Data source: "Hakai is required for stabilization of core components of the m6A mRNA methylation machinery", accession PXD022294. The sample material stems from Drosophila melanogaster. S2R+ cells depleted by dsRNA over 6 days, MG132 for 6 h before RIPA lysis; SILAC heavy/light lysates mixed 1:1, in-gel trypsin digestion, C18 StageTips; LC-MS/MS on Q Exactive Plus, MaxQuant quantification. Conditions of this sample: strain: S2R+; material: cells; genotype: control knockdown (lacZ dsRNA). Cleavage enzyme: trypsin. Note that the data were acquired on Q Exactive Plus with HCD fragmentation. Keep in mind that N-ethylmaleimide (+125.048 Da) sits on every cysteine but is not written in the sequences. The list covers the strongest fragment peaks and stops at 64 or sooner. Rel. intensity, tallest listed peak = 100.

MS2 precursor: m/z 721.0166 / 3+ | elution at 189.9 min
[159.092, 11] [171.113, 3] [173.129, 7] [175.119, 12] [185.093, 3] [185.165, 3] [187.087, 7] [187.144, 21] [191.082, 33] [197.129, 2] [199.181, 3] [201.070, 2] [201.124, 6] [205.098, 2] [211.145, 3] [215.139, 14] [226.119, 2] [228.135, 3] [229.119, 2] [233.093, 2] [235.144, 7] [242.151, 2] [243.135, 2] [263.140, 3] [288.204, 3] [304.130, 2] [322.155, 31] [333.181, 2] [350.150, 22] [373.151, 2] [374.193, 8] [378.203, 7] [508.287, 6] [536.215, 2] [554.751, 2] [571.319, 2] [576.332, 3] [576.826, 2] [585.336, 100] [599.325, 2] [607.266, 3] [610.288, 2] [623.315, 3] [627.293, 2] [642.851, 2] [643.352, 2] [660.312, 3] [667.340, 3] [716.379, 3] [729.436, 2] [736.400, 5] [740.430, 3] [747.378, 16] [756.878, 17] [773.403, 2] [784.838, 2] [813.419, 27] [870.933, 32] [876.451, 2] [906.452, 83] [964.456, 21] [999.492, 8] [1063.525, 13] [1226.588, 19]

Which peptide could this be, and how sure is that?
YWADICDPTLELSPTRR
Match confidence: firm, 99%

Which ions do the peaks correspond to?
imm. W	159.092
int. LS-CO	173.129
y(1)	175.119
int. SP	185.093
int. LS	201.124
int. DI	229.119
int. LE	243.135
a(2)	322.155
b(2)	350.150
int. WAD	373.151
b(4)	536.215
y(10)-H2O^2	576.332
y(10)-NH3^2	576.826
y(10)^2	585.336
y(5)-NH3	599.325
y(11)^2	642.851
y(11)^2 isotope	643.352
y(6)	729.436
y(12)^2	756.878
y(13)^2	813.419
y(14)^2	870.933
y(15)^2	906.452
y(16)^2	999.492
Likely co-fragmented peptide: TLYVCLDYGLR [z=2] - b(2) 215.139, y(2) 288.204, b(3) 378.203, y(4) 508.287, y(5) 623.315, y(6) 736.400, y(7) 964.456, y(8) 1063.525, y(9) 1226.588